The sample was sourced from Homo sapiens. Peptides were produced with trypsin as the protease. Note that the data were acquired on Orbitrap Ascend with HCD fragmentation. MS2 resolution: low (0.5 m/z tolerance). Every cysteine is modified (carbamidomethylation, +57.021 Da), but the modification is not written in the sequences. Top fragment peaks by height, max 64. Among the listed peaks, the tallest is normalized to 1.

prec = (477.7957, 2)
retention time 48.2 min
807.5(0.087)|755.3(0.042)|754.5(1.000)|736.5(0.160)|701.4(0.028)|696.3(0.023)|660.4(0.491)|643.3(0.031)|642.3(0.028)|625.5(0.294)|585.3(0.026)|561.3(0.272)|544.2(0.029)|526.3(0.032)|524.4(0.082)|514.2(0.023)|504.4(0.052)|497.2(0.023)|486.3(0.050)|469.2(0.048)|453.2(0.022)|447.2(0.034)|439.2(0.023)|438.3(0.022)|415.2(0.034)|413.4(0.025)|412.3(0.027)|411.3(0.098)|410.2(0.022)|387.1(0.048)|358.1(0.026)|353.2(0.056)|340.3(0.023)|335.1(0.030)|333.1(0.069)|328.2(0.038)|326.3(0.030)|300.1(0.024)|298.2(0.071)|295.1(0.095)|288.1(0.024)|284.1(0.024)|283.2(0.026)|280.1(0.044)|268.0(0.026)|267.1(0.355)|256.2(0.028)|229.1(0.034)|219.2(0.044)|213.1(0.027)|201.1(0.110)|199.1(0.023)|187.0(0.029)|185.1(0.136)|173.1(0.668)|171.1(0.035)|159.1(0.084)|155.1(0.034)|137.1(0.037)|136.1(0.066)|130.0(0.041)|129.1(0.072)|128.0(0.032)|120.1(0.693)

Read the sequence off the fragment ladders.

Precursor neutral mass is 953.577 Da (m/z 477.7957, charge state 2+).

y series, read from the C-terminus, starting from water plus a proton (19.018):
y? 185.1: +166.1 = a gap, not read here
y? 298.2: +113.1 = L/I
y? 411.3: +113.1 = L/I
y? 524.4: +113.1 = L/I
y? 625.5: +101.1 = T
y? 754.5: +129.0 = E
Remainder from the last y ion to MH+: 200.1 = a gap that could be A + E, or L/I + S, or T + V

Together the steps give [gap 200.1]ETLLL[gap 166.1], with each open stretch written as its mass. L stands for leucine or isoleucine, which have the same mass.

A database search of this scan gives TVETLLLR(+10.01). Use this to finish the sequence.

200.1 = TV (calculated 200.116)
166.1 = R(+10.01) (calculated 166.109)
Calculated mass 953.579 Da; observed 953.577 Da.

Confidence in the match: 0.99
Fragment annotation: 754.5 -> y6; 173.1 -> a2; 625.5 -> y5; 736.5 -> y6-H2O; 185.1 -> y1; 201.1 -> b2; 411.3 -> y3; 524.4 -> y4; 298.2 -> y2; 526.3 -> b5-H2O; 412.3 -> y3 iso1